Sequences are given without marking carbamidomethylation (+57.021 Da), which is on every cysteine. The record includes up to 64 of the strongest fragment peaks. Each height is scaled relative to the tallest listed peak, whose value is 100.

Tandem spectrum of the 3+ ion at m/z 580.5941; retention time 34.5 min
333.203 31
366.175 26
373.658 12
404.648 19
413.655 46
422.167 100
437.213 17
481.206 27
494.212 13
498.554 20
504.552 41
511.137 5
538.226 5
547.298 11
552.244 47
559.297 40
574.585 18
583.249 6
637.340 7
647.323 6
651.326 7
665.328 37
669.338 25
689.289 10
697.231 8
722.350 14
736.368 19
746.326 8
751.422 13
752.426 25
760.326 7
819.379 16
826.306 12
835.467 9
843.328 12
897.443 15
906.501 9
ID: DLHDAIASGNYPEWK with an aluminium ion in place of three protons (+23.958 Da) (unlocalised) (prob. 90%)
Identified fragments: 583.249 [y4], 373.658 [y5(2+)], 538.226 [y9(2+)], 366.175 [b3], 481.206 [b4], 552.244 [b5], 665.328 [b6], 736.368 [b7], 843.328 [y6-NH3], 422.167 [y6-NH3(2+)], 647.323 [b6-H2O], 574.585 [precursor-H2O(3+)], 437.213 [LHDA internal]

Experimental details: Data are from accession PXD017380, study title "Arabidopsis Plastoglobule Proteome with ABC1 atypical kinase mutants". Taxonomy: Arabidopsis thaliana. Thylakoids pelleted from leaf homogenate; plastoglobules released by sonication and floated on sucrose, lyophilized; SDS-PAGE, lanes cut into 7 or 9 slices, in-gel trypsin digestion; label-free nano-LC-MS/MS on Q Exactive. Sample details: strain: Col-0; time: 2.5 weeks growth; medium: soil, 16 hour photoperiod. Peptides were produced with trypsin as the protease. MS instrument: Q Exactive.